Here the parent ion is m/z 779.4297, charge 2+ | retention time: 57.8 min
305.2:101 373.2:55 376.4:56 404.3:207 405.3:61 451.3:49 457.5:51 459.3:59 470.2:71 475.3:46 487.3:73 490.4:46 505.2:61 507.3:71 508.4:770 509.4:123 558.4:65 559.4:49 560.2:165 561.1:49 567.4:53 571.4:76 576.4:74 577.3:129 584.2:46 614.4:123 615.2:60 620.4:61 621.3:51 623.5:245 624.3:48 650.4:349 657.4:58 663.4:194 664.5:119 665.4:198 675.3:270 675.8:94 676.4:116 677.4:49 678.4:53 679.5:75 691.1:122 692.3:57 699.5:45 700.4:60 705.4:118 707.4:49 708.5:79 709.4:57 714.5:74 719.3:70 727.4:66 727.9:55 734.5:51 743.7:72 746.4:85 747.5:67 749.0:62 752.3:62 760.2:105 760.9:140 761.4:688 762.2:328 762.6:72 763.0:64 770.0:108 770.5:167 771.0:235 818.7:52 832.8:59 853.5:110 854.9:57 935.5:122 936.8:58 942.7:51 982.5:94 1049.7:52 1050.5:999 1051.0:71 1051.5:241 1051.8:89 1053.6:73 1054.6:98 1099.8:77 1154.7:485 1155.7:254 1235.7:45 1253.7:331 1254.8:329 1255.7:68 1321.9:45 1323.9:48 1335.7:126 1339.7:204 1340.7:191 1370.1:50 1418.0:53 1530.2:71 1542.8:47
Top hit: (+304.21)-VTAETEN(+0.98)GK(+304.21) (prob. 99%)
Mods: an iTRAQ 8-plex tag on the N-terminus, deamidation on N7 and an iTRAQ 8-plex tag on K9
Elemental formula: C52[13C]14H112N16[15N]2O24
Calculated monoisotopic mass: 1556.8507 Da
Precursor error: -3.8 ppm
Intensity explained: 35%
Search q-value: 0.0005
Peaks accounted for: 1050.5: b7; 508.4: y2; 1154.7: y8; 1155.7: y8 isotope; 623.5: y3; 404.3: b1; 770.5: prec-H2O^2+; 509.4: y2 isotope; 935.5: b6; 705.4: b4; 853.5: y5; 982.5: y6; 576.4: b3; 487.3: b2-H2O; 1053.6: y7; 558.4: b3-H2O; 752.3: y4; 405.3: b1 isotope; 505.2: b2; 376.4: a1; 734.5: y4-H2O; 451.3: y1; 490.4: y2-H2O

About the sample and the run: Species: Rattus norvegicus. Sample conditions: strain: Sprague Dawley; material: primary neonatal cardiomyocytes; treatment: anti-Flag immunoprecipitation; medium: DMEM/F12 with 10% fetal bovine serum; mixed conditions: 3 Flag-MEF2A transfected and 3 non-transfected control IPs. The proteins had been digested by trypsin. Mass spectrometer Orbitrap Fusion, fragmentation CID. Low-resolution MS/MS; allow 0.5 m/z on fragment masses.